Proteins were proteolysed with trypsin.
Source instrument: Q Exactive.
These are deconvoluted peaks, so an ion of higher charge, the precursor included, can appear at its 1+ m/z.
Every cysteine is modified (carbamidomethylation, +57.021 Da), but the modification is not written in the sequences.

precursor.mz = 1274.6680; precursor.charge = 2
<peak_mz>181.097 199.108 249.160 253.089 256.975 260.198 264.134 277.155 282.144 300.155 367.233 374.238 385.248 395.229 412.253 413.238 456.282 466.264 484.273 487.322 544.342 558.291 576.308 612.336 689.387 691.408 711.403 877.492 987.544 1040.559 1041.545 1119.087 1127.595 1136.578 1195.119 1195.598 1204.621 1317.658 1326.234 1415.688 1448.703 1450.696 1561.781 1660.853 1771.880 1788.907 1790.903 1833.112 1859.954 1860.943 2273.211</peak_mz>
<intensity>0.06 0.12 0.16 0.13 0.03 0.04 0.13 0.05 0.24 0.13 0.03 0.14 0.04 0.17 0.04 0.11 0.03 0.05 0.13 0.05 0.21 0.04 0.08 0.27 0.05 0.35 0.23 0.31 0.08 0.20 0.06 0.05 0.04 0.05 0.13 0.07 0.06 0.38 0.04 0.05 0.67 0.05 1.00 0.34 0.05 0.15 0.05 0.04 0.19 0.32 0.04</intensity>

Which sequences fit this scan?
YIPTTLAQVIMNYYWFGLNLK (99%)

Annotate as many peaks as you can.
181.097,internal PT-H2O
199.108,internal PT
249.160,a2
260.198,y2
277.155,b2
282.144,internal PTT-H2O
300.155,internal PTT
374.238,y3
412.253,internal LAQV
413.238,internal IPTT
484.273,internal PTTLA
487.322,y4
544.342,y5
558.291,b5-H2O
576.308,b5
612.336,internal PTTLAQ
689.387,b6
691.408,y6
877.492,y7
987.544,b9
1040.559,y8
1127.595,y19-H2O(2+)
1136.578,y19(2+)
1317.658,y10
1448.703,y11
1561.781,y12
1660.853,y13
1771.880,y14-NH3
1788.907,y14
1859.954,y15
1860.943,y15+i